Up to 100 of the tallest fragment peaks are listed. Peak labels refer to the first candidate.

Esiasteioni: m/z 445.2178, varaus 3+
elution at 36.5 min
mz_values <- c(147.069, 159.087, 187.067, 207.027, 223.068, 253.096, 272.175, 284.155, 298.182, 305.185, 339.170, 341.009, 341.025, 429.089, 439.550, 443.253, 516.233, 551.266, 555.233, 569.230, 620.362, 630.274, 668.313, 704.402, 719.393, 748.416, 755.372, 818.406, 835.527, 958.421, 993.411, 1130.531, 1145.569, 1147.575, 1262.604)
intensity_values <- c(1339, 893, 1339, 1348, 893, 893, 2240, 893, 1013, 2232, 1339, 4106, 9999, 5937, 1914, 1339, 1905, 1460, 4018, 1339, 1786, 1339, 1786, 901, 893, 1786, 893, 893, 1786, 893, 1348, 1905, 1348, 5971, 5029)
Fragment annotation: y3 +TGK = 305.185 | y6 +TTL = 620.362 | y7 +Q = 748.416 | y10 +FDH = 1147.575 | y11 +D = 1262.604 | b10 = 1130.531 | precursor-NH3^3 = 439.550
Proposed peptide: ADFDHQTTLTGK (confident)
Calculated monoisotopic mass: 1332.6310 Da
Explained intensity: 28%
Backbone bonds with an ion: 6 of 11
Protein: Galectin domain-containing protein (D915_005908, A0A4E0R8X2)
Organism: Fasciola hepatica
Measured neutral mass: 1332.632 Da
Order not shown by the fragments: F3-H5, T7-L9, G11-K12

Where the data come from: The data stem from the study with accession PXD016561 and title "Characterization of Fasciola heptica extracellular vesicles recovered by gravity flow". Organism of origin: Fasciola hepatica. Protein digestion was performed with trypsin.